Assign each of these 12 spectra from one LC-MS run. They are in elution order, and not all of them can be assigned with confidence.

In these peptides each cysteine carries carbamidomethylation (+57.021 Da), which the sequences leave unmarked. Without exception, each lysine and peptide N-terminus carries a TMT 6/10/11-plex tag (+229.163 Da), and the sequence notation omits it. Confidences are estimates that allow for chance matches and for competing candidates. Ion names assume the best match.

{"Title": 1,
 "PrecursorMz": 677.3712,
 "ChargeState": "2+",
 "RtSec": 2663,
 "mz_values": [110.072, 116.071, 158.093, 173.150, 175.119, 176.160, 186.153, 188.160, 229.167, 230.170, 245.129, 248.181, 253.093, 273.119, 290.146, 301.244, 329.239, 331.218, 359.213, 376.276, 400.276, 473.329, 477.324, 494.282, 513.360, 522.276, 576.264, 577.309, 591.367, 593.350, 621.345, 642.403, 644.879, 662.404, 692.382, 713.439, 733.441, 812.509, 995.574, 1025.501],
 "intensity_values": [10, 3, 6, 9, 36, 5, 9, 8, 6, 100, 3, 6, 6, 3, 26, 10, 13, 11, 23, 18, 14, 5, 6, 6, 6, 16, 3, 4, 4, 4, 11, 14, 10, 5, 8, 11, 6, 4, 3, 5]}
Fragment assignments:
175.119,y(1)
290.146,y(2)
1025.501,y(9)
329.239,b(1)
400.276,b(2)
513.360,b(3)
642.403,b(4)
713.439,b(5)
812.509,b(6)
158.093,y(1)-17
273.119,y(2)-17
301.244,a(1)
110.072,imm. H
230.170,cleaved tag
Suggested sequence: VAIEAVHDDR 0.99
Share of listed intensity explained: 57%; Neutral mass: 1352.728 Da

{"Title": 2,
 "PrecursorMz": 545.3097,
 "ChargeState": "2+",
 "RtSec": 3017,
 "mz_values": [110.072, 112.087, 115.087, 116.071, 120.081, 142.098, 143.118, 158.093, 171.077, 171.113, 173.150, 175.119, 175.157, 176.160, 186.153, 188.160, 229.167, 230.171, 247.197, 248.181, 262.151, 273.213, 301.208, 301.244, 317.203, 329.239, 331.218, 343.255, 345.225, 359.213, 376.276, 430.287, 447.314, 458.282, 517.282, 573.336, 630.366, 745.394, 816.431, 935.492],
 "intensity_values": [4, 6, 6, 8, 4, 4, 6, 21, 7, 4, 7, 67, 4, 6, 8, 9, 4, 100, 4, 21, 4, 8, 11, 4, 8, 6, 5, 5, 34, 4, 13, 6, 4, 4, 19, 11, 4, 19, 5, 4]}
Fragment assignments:
175.119,y(1)
345.225,y(3)
573.336,y(5)
301.208,b(1)
517.282,b(3)
630.366,b(4)
745.394,b(5)
816.431,b(6)
158.093,y(1)-17
273.213,a(1)
143.118,int. AV-28
171.113,int. AV
112.087,imm. R-17
230.171,cleaved tag
Suggested sequence: ATDLDAVR 0.98
Share of listed intensity explained: 66%; Neutral mass: 1088.605 Da

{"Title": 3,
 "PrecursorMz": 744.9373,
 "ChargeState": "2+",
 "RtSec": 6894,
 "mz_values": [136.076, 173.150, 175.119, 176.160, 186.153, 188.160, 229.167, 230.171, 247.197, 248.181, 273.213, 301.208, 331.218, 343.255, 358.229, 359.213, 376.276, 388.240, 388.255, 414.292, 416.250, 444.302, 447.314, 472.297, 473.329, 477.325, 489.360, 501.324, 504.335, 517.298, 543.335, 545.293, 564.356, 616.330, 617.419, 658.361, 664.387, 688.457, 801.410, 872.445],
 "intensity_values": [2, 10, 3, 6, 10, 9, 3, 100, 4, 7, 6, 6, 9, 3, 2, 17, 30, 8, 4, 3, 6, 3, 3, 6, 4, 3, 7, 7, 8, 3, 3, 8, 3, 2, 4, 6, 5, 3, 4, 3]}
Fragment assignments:
376.276,y(1)
447.314,y(2)
504.335,y(3)
617.419,y(4)
688.457,y(5)
416.250,b(1)
545.293,b(2)
616.330,b(3)
801.410,b(5)
872.445,b(6)
388.255,a(1)
517.298,a(2)
230.171,cleaved tag
Suggested sequence: WEAGQALGAK 0.99
Share of listed intensity explained: 53%; Neutral mass: 1487.860 Da

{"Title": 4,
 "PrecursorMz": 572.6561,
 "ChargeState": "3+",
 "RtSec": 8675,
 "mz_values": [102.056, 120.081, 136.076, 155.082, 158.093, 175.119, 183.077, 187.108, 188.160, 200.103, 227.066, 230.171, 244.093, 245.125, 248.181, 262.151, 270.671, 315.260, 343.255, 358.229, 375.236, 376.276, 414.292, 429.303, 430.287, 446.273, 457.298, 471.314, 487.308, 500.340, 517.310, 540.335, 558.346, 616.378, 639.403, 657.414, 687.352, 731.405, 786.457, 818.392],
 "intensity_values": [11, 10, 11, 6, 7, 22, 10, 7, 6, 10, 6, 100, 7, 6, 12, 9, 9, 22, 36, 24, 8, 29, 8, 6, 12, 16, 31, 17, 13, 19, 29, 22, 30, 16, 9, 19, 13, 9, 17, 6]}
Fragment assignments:
175.119,y(1)
262.151,y(2)
375.236,y(3)
446.273,y(4)
517.310,y(5)
616.378,y(6)
731.405,y(7)
358.229,b(1)
471.314,b(2)
558.346,b(3)
657.414,b(4)
786.457,b(5)
158.093,y(1)-17
245.125,y(2)-17
540.335,b(3)-18
639.403,b(4)-18
102.056,imm. E
230.171,cleaved tag
Suggested sequence: QLSVEAQDVAALSR 0.99
Share of listed intensity explained: 56%; Neutral mass: 1714.946 Da

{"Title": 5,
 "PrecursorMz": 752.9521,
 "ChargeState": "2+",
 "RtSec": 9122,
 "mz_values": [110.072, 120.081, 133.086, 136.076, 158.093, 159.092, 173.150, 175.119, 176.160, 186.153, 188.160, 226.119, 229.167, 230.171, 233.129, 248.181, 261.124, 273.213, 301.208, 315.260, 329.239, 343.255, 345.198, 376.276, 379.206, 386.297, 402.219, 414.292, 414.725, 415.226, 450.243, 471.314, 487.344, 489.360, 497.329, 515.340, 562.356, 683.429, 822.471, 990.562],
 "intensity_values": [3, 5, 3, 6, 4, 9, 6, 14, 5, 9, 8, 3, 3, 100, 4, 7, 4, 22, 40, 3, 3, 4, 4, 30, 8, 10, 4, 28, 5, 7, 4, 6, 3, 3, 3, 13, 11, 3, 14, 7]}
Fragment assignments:
376.276,y(1)
562.356,y(2)
822.471,y(4)
990.562,y(6)
301.208,b(1)
414.292,b(2)
515.340,b(3)
683.429,b(5)
497.329,b(3)-18
273.213,a(1)
386.297,a(2)
487.344,a(3)
233.129,int. PY-28
261.124,int. PY
136.076,imm. Y
159.092,imm. W
230.171,cleaved tag
Suggested sequence: ALTPAPYWK 0.99
Share of listed intensity explained: 72%; Neutral mass: 1503.890 Da

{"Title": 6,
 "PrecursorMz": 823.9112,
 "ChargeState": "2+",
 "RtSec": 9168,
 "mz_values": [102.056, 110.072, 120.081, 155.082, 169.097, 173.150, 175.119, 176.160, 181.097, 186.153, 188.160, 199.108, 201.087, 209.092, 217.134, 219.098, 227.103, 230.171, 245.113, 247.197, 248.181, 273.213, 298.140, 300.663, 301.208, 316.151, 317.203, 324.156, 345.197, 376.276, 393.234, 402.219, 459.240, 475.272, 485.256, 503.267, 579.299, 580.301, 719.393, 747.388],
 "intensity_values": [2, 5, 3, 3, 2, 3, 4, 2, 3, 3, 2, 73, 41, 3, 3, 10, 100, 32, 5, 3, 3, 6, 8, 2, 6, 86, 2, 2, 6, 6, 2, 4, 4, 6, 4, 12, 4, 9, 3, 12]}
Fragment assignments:
219.098,y(2)
316.151,y(3)
345.197,b(1)
402.219,b(2)
503.267,b(3)
747.388,b(5)
201.087,y(2)-18
298.140,y(3)-18
485.256,b(3)-18
317.203,a(1)
475.272,a(3)
719.393,a(5)
324.156,int. PEP
102.056,imm. E
120.081,imm. F
230.171,cleaved tag
Suggested sequence: DGTPFISSAPEPEA 0.90
Share of listed intensity explained: 48%; Neutral mass: 1645.808 Da

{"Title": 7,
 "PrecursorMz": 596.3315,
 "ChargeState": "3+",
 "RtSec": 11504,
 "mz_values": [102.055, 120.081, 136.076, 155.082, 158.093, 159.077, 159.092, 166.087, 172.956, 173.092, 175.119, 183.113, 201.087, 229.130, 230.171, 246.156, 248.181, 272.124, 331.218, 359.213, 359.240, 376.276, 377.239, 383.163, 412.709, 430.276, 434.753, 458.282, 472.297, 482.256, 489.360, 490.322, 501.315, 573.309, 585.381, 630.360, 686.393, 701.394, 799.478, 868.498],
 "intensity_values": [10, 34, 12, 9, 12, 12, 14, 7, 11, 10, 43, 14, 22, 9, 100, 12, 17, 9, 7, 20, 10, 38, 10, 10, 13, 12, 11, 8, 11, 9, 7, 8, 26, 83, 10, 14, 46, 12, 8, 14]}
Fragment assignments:
175.119,y(1)
246.156,y(2)
359.240,y(3)
430.276,y(4)
501.315,y(5)
630.360,y(6)
701.394,y(7)
359.213,b(1)
458.282,b(2)
573.309,b(3)
686.393,b(4)
799.478,b(5)
158.093,y(1)-17
229.130,y(2)-17
868.498,b(6)-18
331.218,a(1)
159.077,int. SA
173.092,int. AE-28
201.087,int. AE
272.124,int. AEA
102.055,imm. E
230.171,cleaved tag
Suggested sequence: EVDILSAEAEAAIAR 0.99
Share of listed intensity explained: 67%; Neutral mass: 1785.973 Da

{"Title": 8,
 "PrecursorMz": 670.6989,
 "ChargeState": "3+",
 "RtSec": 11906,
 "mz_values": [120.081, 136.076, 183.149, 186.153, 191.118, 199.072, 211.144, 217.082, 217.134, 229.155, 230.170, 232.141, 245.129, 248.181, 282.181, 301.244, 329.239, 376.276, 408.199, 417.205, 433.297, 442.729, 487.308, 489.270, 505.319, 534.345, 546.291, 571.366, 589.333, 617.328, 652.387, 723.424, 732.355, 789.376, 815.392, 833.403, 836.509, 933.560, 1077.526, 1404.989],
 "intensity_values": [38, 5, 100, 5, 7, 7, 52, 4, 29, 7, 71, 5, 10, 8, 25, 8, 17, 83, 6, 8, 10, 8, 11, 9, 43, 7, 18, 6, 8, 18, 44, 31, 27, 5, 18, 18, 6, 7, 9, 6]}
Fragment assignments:
376.276,y(1)
505.319,y(2)
652.387,y(3)
723.424,y(4)
836.509,y(5)
933.560,y(6)
329.239,b(1)
489.270,b(2)
546.291,b(3)
617.328,b(4)
732.355,b(5)
833.403,b(6)
1077.526,b(8)
487.308,y(2)-18
815.392,b(6)-18
301.244,a(1)
589.333,a(4)
183.149,int. PL-28
199.072,int. DT-18
211.144,int. PL
217.082,int. DT
217.134,int. PF-28
245.129,int. PF
282.181,int. PLA
120.081,imm. F
230.170,cleaved tag
Suggested sequence: VCGADTPFPLAFEK 0.99
Share of listed intensity explained: 88%; Neutral mass: 2009.075 Da

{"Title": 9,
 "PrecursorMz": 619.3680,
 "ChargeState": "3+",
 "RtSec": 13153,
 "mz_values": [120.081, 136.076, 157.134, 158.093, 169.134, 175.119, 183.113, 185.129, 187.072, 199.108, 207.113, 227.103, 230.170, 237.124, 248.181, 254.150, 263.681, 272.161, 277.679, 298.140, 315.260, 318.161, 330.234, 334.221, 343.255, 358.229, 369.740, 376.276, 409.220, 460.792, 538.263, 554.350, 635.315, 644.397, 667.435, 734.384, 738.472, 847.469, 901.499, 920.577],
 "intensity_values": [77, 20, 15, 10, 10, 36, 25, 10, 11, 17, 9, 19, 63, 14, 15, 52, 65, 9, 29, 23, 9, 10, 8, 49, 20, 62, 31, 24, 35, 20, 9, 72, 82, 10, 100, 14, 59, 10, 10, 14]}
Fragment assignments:
175.119,y(1)
409.220,y(3)
538.263,y(4)
635.315,y(5)
318.161,y(5)^2+
734.384,y(6)
847.469,y(7)
358.229,b(1)
554.350,b(3)
667.435,b(4)
738.472,b(5)
158.093,y(1)-17
920.577,b(7)-18
330.234,a(1)
157.134,int. LA-28
185.129,int. LA
199.108,int. PE-28
227.103,int. PE
254.150,int. ALS-18
272.161,int. ALS
298.140,int. PEA
136.076,imm. Y
230.170,cleaved tag
Suggested sequence: QPVLALSALVPEAYR 0.99
Share of listed intensity explained: 64%; Neutral mass: 1855.082 Da

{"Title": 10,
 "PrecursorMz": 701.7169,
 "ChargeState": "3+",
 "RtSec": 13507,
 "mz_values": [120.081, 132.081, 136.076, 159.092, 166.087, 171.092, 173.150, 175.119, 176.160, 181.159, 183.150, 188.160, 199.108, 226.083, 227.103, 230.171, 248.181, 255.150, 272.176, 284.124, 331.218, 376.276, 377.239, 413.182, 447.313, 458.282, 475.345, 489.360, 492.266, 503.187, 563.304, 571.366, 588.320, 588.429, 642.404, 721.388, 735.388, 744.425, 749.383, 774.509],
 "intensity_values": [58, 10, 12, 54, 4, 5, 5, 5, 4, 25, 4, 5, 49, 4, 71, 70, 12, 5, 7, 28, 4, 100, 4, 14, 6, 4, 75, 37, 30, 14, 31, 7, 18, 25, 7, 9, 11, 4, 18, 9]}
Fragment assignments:
376.276,y(1)
475.345,y(2)
588.429,y(3)
774.509,y(4)
377.239,b(1)
492.266,b(2)
563.304,b(3)
749.383,b(4)
721.388,a(4)
199.108,int. PE-28
227.103,int. PE
284.124,int. PEG
413.182,int. WPE
120.081,imm. F
159.092,imm. W
230.171,cleaved tag
Suggested sequence: FDAWPEGAPEWLVK 0.99
Share of listed intensity explained: 75%; Neutral mass: 2102.129 Da

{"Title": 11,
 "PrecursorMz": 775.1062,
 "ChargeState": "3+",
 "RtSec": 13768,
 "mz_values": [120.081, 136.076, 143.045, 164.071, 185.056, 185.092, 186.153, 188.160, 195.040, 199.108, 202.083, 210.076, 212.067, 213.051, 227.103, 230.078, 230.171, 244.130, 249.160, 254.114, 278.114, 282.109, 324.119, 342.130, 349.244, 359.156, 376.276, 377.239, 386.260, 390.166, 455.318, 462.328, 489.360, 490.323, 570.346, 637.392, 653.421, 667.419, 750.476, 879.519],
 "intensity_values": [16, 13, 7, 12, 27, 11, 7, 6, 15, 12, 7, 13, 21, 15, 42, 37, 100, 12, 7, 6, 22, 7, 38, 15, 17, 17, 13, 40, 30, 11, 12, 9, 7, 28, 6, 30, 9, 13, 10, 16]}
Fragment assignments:
376.276,y(1)
489.360,y(2)
570.346,b(4)
120.081,imm. F
136.076,imm. Y
230.171,cleaved tag
Suggested sequence: APTAEQLEFVLGAYDLK 0.60
Neutral mass: 2322.297 Da

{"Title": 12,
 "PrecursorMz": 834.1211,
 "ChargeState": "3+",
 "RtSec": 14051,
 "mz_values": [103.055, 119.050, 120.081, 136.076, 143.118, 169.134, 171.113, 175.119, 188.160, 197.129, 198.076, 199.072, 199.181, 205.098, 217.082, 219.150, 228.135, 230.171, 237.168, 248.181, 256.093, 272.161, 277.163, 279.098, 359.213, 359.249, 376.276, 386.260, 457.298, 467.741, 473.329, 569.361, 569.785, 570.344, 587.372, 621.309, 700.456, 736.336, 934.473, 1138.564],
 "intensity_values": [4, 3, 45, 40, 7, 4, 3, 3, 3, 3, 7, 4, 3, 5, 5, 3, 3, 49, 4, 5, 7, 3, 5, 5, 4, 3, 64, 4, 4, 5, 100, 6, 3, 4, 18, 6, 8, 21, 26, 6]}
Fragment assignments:
376.276,y(1)
473.329,y(2)
237.168,y(2)^2+
587.372,y(3)
700.456,y(4)
359.213,b(1)
621.309,b(3)
736.336,b(4)
934.473,b(6)
1138.564,b(8)
359.249,y(1)-17
569.361,y(3)-18
570.344,y(3)-17
143.118,int. GL-28
171.113,int. GL
199.072,int. DT-18
205.098,int. FG
217.082,int. DT
228.135,int. IN
272.161,int. TGL
279.098,int. YD
120.081,imm. F
136.076,imm. Y
230.171,cleaved tag
Suggested sequence: EFDDVVFGLYDTGLINPK 0.99
Share of listed intensity explained: 87%; Neutral mass: 2499.341 Da

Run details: Sample: Emiliania huxleyi. Digestion: trypsin. The fragmentation method was HCD, and the measurements were made on Q Exactive HF.